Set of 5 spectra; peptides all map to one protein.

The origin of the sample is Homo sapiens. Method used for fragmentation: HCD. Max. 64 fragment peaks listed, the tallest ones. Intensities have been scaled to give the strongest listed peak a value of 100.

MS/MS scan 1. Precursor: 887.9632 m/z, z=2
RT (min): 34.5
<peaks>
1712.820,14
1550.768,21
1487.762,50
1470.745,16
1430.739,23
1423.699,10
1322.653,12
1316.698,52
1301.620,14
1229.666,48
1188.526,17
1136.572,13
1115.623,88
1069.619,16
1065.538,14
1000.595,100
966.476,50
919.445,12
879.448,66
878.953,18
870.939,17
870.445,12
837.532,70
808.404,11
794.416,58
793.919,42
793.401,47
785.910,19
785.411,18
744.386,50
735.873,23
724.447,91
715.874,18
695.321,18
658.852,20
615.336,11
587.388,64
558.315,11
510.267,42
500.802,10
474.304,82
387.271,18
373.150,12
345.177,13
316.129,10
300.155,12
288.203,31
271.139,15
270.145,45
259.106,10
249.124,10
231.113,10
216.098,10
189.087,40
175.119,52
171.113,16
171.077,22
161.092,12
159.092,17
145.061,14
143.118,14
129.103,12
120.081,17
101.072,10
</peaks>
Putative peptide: STVGNSNN[+0.9840]YLHLSVLR
ID confidence: very strong, 99%
Peak labels:
161.092 a2
171.077 b2-H2O
175.119 y1
189.087 b2
259.106 internal-GNS
270.145 b3-H2O
271.139 internal-VGN
288.203 y2
345.177 b4
373.150 internal-GNSN
387.271 y3
474.304 y4
500.802 y8²⁺
558.315 y9²⁺
587.388 y5
615.336 y10²⁺
658.852 y11²⁺
715.874 y12²⁺
724.447 y6
735.873 y13-NH3²⁺
744.386 y13²⁺
785.411 y14-NH3²⁺
785.910 y14-NH3²⁺ M+1
793.919 y14²⁺
794.416 y14²⁺ M+1
837.532 y7
878.953 prec-H2O²⁺
879.448 prec-NH3²⁺
1000.595 y8
1115.623 y9
1188.526 b11
1229.666 y10
1301.620 b12
1316.698 y11
1430.739 y12
1470.745 y13-NH3
1487.762 y13

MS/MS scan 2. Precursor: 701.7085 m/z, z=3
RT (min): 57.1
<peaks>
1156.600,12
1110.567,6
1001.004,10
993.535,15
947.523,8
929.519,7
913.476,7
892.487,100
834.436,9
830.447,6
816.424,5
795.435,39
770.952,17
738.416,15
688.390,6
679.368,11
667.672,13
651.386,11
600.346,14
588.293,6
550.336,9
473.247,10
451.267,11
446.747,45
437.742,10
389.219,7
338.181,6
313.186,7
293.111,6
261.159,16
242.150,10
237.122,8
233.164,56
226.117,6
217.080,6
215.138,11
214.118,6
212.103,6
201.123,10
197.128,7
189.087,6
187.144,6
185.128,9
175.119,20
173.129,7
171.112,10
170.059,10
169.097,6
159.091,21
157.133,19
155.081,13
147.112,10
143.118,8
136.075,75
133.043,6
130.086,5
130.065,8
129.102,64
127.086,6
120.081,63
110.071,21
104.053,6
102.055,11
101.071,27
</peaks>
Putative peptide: FIQTDKTIYTPGSTVLYR
ID confidence: very strong, 99%
Peak labels:
101.071 imm(Q)
120.081 imm(F)
127.086 internal-PG-CO
136.075 imm(Y)
155.081 internal-PG
173.129 internal-TV-CO
175.119 y1
187.144 internal-TI-CO
189.087 internal-ST
197.128 internal-TI-H2O
201.123 internal-TV
215.138 internal-TI
217.080 internal-TD
233.164 a2
242.150 internal-IQ
261.159 b2
338.181 y2
389.219 b3
437.742 y8-H2O²⁺
446.747 y8²⁺
451.267 y3
550.336 y4
651.386 y5
738.416 y6
795.435 y7
816.424 b7-H2O
834.436 b7
892.487 y8
913.476 y16-NH3²⁺
947.523 b8
993.535 y9
1156.600 y10

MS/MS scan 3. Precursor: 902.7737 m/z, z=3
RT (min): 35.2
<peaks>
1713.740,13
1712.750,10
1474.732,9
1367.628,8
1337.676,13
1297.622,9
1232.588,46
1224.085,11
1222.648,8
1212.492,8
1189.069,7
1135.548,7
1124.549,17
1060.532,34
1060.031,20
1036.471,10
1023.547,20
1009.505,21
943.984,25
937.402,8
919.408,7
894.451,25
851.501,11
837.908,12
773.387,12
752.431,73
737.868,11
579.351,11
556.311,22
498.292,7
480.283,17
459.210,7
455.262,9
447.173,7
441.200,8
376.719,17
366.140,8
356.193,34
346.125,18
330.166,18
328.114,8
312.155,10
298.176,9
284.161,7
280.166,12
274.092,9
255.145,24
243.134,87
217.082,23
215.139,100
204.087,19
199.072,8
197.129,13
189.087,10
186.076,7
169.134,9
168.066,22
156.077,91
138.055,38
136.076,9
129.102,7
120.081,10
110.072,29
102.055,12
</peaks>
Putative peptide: LESEETMVLEAHDAQGDVPVTVTVH
ID confidence: very strong, 99%
Peak labels:
102.055 imm(E)
110.072 imm(H)
156.077 y1
169.134 internal-VP-CO
189.087 internal-ES-CO
197.129 internal-VP
199.072 internal-ES-H2O
215.139 a2
217.082 internal-ES
243.134 b2
255.145 y2
280.166 internal-PVT-H2O
298.176 internal-PVT
312.155 b3-H2O
328.114 internal-ESE-H2O
330.166 b3
346.125 internal-ESE
356.193 y3
376.719 y7²⁺
441.200 b4-H2O
447.173 internal-SEET
455.262 y4
459.210 b4
498.292 internal-PVTVT
556.311 y5
737.868 y14²⁺
752.431 y7
773.387 y15²⁺
837.908 y16²⁺
851.501 y8
894.451 y17²⁺
919.408 b8
943.984 y18²⁺
1009.505 y19²⁺
1023.547 y10
1060.031 y20²⁺
1060.532 y20²⁺ M+1
1124.549 y21²⁺
1189.069 y22²⁺
1222.648 y12
1224.085 y23-NH3²⁺
1337.676 y13
1474.732 y14

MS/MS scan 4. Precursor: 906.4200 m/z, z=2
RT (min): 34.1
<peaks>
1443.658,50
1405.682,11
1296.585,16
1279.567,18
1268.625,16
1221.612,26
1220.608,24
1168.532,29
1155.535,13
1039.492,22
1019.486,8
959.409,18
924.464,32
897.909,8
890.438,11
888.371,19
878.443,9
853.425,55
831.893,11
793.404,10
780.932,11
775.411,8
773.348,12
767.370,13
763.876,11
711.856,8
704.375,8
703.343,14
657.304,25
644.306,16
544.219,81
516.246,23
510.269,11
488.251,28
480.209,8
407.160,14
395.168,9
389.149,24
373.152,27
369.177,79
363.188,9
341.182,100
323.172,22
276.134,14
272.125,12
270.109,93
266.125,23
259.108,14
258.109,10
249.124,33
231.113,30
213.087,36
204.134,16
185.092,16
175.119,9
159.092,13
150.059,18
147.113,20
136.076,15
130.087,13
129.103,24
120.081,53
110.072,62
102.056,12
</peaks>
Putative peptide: PDGVFQEDAPVIHQEM
ID confidence: very strong, 99%
Peak labels:
102.056 imm(E)
110.072 imm(H)
120.081 imm(F)
150.059 y1
185.092 a2
213.087 b2
258.109 internal-QE
266.125 internal-HQ
270.109 b3
272.125 internal-DGV
276.134 internal-FQ
341.182 a4
369.177 b4
389.149 y3-H2O
395.168 internal-HQE
407.160 y3
488.251 a5
516.246 b5
544.219 y4
644.306 b6
657.304 y5
703.343 b13²⁺
704.375 internal-PVIHQE
767.370 b14²⁺
773.348 b7
831.893 b15²⁺
853.425 y7
888.371 b8
897.909 prec-NH3²⁺
924.464 y8
959.409 b9
1039.492 y9
1155.535 b11
1168.532 y10
1268.625 b12
1279.567 y11-NH3
1296.585 y11
1405.682 b13
1443.658 y12

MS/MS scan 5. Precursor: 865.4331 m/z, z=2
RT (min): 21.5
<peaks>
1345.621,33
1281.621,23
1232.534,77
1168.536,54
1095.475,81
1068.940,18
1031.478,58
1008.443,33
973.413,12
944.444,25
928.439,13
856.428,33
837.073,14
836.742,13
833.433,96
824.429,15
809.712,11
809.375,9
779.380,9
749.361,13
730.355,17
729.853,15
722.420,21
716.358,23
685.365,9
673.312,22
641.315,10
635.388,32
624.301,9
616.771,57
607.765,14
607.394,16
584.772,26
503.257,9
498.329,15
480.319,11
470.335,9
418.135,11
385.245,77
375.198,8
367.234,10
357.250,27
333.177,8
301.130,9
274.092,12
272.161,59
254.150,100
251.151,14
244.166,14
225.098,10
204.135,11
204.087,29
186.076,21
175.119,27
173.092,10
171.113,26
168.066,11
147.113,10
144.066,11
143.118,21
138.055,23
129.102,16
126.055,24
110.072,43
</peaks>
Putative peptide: ATVILHSGSDM[+15.9949]VQAER
ID confidence: very strong, 99%
Peak labels:
110.072 imm(H)
173.092 b2
175.119 y1
225.098 internal-HS
244.166 a3
251.151 internal-LH
254.150 b3-H2O
272.161 b3
357.250 a4
367.234 b4-H2O
375.198 y3
385.245 b4
470.335 a5
480.319 b5-H2O
498.329 b5
503.257 y4
584.772 y11-CH4SO²⁺
607.394 a6
607.765 y11-H2O²⁺
616.771 y11²⁺
635.388 b6
641.315 y12-CH4SO²⁺
673.312 y12²⁺
685.365 y6-CH4SO
722.420 b7
729.853 y13²⁺
730.355 y13²⁺ M+1
749.361 y6
833.433 prec-CH4SO²⁺
856.428 prec-H2O²⁺
944.444 y9-CH4SO
1008.443 y9
1031.478 y10-CH4SO
1095.475 y10
1168.536 y11-CH4SO
1232.534 y11
1281.621 y12-CH4SO
1345.621 y12

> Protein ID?
Complement C3 (C3, P01024).